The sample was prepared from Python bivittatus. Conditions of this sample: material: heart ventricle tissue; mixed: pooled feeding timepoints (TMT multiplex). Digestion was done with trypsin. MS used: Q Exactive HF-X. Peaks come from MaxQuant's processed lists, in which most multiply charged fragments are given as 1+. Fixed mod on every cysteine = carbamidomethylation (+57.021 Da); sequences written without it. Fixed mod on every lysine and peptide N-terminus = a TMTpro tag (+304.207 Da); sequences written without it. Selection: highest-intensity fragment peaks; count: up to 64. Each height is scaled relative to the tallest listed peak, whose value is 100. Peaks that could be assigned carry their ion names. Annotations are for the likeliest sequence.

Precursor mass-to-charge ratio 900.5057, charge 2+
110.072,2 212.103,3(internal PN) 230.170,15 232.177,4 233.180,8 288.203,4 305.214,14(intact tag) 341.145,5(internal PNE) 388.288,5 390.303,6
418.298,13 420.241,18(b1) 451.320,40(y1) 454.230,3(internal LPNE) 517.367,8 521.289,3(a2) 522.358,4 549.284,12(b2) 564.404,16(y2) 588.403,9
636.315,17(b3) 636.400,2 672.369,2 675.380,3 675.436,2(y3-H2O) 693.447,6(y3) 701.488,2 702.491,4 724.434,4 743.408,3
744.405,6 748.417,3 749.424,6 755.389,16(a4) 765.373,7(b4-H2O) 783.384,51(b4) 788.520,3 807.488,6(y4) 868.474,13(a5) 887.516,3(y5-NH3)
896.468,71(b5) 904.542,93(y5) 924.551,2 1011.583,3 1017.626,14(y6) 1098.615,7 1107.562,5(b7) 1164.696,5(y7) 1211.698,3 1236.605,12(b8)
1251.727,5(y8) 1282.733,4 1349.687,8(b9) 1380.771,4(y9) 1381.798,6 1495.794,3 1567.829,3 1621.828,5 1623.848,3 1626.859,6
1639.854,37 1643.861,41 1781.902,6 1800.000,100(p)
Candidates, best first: {"DESFLPNELK": "99%"}
Molecular formula: C69[13C]14H132N14[15N]4O25 | Bonds covered: 9 of 9 | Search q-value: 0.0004 | Protein match: Methionine--tRNA ligase, cytoplasmic (MARS, A0A9F2PLK3) | Residues: 207-216 | Protein's organism: Python bivittatus | Neutral mass: 1798.997 Da